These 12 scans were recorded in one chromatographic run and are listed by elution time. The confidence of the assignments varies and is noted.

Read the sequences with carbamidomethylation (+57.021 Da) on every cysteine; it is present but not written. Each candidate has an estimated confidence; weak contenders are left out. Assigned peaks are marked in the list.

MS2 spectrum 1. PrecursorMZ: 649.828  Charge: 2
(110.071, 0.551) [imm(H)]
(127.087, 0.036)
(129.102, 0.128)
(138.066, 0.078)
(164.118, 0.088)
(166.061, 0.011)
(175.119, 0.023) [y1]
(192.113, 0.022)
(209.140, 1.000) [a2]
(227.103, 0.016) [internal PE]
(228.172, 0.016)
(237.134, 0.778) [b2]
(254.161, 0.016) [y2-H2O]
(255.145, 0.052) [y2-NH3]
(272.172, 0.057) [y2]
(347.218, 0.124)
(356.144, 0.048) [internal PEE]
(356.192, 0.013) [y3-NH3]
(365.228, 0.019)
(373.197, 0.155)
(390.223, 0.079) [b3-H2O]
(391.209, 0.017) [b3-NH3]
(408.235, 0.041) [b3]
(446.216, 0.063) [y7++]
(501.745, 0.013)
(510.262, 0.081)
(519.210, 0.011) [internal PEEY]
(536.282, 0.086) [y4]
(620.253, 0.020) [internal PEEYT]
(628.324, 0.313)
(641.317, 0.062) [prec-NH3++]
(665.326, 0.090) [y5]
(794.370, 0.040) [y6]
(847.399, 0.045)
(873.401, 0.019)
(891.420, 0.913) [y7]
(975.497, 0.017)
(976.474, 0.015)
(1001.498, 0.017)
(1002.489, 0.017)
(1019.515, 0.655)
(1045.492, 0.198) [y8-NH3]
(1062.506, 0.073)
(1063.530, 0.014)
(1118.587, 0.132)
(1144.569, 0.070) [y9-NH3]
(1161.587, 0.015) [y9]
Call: HVK[+43.0058]PEEYTPR, probability 40% or [+43.0058]-HVKPEEYTPR, probability 30%
Localization is not certain.
Observed mass: 1297.641 Da

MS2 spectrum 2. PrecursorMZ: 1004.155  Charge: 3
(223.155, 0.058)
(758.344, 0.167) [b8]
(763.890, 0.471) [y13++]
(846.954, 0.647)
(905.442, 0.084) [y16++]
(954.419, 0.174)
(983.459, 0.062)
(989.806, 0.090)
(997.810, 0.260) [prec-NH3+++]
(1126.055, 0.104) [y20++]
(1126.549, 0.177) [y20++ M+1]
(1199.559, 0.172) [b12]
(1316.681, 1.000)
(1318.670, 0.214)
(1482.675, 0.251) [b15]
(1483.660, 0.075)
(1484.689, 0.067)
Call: RGGGATEEPKSEPADNQPWRPAGATSWR as its M+2 isotope, probability 60%
Observed mass: 3009.443 Da (M+2 peak)

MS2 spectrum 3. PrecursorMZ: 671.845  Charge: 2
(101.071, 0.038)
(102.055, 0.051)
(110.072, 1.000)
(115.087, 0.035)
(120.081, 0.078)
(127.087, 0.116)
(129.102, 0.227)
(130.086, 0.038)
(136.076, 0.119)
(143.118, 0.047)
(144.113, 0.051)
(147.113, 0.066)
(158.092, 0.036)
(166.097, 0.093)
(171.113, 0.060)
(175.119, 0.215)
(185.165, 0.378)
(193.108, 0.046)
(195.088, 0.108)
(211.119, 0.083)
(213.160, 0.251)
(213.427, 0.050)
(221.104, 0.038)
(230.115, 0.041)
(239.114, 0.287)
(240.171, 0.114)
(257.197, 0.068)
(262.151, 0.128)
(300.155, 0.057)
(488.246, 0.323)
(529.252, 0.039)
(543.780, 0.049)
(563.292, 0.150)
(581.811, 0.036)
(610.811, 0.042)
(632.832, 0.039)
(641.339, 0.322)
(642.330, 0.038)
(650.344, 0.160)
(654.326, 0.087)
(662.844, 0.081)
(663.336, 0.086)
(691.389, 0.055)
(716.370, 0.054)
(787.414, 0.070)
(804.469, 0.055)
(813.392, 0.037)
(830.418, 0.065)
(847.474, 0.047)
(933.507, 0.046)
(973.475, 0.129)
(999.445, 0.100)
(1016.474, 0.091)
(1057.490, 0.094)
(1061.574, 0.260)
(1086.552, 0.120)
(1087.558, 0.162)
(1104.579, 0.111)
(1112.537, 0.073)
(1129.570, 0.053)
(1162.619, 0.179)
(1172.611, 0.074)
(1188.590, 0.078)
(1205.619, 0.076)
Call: unassigned
Observed mass: 1341.675 Da

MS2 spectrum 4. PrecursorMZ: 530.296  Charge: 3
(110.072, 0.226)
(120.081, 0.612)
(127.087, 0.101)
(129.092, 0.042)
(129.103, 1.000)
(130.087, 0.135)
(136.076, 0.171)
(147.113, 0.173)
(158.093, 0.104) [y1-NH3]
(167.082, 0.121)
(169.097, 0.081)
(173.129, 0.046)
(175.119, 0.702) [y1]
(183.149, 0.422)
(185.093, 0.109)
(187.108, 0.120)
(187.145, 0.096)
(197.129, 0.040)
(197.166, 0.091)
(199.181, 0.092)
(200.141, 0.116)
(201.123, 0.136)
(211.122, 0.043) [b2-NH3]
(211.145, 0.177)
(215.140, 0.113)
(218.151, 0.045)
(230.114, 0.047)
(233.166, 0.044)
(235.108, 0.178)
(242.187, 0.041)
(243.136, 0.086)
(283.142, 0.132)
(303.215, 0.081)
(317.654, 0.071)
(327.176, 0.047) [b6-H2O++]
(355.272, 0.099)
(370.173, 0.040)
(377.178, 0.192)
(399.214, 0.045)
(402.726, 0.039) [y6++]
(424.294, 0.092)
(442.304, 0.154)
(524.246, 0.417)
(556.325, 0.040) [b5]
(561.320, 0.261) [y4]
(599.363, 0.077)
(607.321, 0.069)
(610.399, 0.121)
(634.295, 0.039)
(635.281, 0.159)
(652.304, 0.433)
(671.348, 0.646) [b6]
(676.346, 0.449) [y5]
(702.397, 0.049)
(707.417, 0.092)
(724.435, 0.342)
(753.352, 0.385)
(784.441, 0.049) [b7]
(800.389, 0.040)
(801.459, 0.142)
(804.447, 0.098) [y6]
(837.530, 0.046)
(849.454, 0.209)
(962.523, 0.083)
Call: ARLTNDLKDLLCR as its M+1 isotope, probability 99%
Chemical formula: C66H118N22O21S
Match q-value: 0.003
Observed mass: 1587.866 Da (M+1 peak)

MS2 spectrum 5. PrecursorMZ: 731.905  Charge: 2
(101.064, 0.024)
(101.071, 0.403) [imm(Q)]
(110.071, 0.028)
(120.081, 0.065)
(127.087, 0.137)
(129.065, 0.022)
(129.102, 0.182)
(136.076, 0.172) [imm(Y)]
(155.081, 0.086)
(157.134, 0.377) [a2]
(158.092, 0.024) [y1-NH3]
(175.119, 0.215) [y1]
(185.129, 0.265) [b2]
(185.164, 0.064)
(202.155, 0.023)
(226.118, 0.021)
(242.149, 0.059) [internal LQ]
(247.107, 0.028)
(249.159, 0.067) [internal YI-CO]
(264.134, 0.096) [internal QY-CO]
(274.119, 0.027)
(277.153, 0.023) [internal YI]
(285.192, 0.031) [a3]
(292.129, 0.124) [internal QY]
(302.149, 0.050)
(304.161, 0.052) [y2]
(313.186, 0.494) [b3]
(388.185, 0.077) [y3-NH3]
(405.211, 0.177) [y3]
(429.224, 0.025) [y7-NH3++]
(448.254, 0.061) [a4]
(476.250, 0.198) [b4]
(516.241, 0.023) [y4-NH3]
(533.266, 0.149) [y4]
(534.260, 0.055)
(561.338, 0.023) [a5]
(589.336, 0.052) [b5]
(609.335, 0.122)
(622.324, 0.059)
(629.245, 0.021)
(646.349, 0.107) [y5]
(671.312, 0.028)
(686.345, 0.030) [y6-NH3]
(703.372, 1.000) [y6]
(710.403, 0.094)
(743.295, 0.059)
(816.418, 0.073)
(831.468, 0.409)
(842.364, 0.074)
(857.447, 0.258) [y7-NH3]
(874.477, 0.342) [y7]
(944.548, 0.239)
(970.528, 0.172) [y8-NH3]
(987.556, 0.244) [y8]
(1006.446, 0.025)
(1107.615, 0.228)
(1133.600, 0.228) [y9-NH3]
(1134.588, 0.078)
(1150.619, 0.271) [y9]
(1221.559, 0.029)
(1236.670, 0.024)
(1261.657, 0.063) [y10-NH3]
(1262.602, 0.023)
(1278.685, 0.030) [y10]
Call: ALQYIK[+43.0058]GLQTER, probability 90%
Chemical formula: C64H107N19O20
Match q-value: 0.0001
Observed mass: 1461.795 Da

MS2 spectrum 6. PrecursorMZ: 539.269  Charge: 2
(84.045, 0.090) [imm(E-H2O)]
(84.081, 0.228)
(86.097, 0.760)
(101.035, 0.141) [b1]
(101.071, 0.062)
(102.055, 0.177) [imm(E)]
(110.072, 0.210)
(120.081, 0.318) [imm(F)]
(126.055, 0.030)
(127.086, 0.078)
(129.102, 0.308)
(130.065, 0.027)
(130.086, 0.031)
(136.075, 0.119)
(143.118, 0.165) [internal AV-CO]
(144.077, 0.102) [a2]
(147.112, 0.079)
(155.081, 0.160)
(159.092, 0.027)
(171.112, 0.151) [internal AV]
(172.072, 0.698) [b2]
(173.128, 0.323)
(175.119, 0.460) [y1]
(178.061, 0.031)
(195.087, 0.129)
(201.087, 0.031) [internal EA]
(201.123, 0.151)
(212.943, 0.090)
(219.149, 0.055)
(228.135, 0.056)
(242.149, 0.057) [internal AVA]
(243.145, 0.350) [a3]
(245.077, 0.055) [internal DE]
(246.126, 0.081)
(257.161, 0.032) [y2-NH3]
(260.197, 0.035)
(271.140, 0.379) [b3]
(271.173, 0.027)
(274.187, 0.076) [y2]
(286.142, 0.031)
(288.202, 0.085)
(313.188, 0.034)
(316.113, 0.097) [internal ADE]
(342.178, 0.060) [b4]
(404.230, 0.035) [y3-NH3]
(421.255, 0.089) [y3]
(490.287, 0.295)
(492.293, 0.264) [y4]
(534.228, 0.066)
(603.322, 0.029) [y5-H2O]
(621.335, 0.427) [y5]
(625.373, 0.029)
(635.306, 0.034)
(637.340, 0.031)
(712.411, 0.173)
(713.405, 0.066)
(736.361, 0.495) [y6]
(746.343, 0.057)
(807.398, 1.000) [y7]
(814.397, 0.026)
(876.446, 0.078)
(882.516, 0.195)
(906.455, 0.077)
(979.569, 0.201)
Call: [+43.0058]-GAVADEAFVR, probability 90%
Chemical formula: C46H72N14O16
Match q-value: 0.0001
Observed mass: 1076.523 Da

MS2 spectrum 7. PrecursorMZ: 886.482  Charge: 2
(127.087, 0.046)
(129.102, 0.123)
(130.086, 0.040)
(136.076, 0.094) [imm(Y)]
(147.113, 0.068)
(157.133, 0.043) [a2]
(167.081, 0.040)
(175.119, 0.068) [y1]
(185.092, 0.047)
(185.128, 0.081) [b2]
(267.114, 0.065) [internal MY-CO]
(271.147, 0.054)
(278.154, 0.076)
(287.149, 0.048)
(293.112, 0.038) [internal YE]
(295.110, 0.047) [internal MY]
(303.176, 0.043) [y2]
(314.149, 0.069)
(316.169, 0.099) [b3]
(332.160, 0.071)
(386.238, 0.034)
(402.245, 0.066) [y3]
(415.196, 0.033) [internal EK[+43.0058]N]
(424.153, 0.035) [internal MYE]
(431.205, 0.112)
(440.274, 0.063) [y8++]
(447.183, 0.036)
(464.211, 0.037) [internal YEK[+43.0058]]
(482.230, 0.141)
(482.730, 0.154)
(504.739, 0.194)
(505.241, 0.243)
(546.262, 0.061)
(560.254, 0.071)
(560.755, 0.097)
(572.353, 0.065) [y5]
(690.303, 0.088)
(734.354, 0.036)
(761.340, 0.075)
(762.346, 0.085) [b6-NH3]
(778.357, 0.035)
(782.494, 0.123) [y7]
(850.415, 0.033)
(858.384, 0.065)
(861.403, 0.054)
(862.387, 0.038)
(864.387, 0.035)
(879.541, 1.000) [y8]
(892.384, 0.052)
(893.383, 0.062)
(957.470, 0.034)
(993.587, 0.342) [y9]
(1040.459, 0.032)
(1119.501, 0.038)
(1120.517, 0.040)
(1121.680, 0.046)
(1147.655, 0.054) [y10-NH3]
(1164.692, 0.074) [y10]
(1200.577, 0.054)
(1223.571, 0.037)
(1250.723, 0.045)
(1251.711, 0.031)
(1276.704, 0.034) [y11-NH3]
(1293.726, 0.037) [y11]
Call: ALMYEK[+43.0058]NPPLAVVQR, probability 90%
Chemical formula: C79H130N22O22S
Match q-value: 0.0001
Observed mass: 1770.949 Da

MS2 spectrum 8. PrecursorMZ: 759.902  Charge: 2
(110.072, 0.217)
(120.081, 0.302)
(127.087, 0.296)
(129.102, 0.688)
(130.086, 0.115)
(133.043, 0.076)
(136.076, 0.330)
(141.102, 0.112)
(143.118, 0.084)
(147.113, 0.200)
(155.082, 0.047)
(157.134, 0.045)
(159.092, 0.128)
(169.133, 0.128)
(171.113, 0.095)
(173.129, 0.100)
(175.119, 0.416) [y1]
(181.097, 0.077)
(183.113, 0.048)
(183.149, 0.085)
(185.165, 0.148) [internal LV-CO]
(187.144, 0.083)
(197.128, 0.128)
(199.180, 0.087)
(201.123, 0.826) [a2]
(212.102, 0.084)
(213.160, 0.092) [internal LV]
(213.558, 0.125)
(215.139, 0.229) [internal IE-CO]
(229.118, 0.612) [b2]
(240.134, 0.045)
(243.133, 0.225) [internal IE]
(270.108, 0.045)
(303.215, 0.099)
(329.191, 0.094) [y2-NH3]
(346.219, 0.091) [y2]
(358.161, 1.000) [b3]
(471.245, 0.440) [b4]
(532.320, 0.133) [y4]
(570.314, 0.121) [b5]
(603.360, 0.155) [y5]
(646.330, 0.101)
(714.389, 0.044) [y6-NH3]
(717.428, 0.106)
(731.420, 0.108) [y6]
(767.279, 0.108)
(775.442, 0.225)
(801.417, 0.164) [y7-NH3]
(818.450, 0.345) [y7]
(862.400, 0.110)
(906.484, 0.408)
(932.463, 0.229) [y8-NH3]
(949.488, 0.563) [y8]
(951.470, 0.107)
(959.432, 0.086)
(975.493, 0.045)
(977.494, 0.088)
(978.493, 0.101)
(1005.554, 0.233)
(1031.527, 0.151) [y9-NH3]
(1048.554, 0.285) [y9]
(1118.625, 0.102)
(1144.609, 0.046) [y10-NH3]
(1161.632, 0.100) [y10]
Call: DIELVMSQASVK[+43.0058]R, probability 90%
Chemical formula: C63H111N19O22S
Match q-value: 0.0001
Observed mass: 1517.789 Da

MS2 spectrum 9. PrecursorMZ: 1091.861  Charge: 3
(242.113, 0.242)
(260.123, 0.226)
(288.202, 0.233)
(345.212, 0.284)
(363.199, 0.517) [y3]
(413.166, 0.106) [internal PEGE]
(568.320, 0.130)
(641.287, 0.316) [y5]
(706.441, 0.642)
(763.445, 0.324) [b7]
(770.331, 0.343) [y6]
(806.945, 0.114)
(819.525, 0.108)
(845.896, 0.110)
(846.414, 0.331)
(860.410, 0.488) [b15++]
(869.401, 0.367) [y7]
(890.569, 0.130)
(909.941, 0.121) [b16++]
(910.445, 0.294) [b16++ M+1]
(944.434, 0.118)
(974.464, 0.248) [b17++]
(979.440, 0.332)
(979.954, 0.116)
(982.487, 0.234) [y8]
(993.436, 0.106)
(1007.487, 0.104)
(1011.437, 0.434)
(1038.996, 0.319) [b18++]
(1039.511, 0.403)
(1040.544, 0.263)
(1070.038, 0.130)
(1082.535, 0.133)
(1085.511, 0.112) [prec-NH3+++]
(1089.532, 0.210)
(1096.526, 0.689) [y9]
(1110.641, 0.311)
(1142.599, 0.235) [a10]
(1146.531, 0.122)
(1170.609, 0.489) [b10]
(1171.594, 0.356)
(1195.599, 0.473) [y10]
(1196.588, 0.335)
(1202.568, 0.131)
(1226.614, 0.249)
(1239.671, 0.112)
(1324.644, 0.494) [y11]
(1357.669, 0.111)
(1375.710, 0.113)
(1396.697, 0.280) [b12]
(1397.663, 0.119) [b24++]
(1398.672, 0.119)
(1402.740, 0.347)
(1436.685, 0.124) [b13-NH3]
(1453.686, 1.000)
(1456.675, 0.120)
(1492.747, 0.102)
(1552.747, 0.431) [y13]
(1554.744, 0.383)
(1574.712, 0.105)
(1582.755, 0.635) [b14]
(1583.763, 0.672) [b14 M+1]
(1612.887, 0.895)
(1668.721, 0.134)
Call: LLPARPDFEMPEGEHVEEVNLVEYDSTR as its M+2 isotope, probability 99%
Chemical formula: C143H219N37O49S
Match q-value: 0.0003
Observed mass: 3272.561 Da (M+2 peak)

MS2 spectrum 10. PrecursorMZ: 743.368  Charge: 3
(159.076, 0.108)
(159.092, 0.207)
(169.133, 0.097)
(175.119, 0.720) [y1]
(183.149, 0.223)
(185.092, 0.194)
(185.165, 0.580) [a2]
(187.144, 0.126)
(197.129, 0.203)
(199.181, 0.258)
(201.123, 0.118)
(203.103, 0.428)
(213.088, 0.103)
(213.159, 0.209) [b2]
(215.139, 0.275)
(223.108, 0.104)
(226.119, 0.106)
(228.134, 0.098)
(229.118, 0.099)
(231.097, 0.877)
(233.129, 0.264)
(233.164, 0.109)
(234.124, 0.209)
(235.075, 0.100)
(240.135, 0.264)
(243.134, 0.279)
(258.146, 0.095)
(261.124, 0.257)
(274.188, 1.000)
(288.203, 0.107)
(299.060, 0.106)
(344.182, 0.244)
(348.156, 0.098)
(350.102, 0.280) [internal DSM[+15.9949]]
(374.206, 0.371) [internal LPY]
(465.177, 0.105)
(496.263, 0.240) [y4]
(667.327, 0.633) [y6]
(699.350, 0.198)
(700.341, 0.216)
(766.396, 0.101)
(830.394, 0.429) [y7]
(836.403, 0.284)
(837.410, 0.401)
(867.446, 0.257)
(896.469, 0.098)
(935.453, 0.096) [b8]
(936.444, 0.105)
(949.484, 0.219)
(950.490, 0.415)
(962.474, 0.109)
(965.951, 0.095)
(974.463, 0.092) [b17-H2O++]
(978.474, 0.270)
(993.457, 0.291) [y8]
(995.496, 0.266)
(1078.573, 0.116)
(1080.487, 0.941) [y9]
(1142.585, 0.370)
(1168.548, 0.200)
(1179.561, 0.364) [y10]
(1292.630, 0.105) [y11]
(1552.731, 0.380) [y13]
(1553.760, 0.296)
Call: VLDSM[+15.9949]LPYLVSYYGNPHSR as its M+1 isotope, probability 99%
Chemical formula: C101H151N25O30S
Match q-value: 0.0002
Observed mass: 2227.082 Da (M+1 peak)

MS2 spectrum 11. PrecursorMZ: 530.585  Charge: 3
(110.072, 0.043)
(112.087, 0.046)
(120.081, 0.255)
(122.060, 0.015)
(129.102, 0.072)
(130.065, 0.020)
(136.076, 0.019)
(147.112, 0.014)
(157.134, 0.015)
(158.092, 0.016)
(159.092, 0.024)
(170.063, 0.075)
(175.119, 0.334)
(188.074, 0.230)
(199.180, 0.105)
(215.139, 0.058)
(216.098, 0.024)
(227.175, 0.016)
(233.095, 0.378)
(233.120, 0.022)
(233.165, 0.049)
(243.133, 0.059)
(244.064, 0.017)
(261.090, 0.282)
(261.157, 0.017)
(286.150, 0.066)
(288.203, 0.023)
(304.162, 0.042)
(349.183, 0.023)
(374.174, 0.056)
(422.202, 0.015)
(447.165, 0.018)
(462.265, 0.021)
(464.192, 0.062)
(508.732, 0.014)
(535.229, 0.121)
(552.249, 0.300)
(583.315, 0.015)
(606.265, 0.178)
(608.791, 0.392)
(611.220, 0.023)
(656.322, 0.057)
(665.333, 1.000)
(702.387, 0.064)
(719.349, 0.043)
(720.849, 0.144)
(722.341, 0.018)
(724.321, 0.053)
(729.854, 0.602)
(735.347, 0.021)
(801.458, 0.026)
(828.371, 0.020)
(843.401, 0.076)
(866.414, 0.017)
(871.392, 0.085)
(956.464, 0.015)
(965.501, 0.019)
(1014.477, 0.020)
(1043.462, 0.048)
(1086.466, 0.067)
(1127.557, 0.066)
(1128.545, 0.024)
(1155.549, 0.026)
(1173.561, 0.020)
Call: no peptide assigned
Observed mass: 1588.733 Da

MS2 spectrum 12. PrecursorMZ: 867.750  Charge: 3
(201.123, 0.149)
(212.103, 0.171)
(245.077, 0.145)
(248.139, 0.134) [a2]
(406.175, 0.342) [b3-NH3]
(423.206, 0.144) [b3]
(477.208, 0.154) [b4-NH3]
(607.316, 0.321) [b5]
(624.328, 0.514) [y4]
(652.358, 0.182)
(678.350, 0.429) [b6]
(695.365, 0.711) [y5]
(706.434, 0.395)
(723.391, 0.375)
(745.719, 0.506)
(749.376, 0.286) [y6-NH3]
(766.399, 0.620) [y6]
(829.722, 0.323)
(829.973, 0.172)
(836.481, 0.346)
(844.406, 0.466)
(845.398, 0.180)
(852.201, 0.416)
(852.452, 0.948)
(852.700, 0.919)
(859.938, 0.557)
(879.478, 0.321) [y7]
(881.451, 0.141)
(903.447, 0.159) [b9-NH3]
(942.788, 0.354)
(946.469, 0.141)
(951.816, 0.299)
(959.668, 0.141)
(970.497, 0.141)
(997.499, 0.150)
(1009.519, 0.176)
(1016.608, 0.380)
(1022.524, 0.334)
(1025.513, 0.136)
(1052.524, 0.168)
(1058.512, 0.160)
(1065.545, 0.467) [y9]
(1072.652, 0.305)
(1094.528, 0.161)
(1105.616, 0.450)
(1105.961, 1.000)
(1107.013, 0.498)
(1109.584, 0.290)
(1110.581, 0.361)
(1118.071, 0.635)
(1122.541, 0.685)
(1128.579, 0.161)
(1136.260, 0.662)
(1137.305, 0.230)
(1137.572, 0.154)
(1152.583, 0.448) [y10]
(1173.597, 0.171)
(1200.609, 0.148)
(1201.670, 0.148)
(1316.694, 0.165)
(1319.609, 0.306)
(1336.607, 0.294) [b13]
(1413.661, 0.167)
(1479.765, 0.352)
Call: QFFALAGNADEGDLSGELAAFMK[+43.0058]R, probability 40%
Observed mass: 2600.228 Da

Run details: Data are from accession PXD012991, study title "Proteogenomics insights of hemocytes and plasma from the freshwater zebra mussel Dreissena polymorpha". Sample source (organism): Dreissena polymorpha. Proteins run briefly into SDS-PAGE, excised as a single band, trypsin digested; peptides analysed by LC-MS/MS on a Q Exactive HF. Digestion protease: trypsin.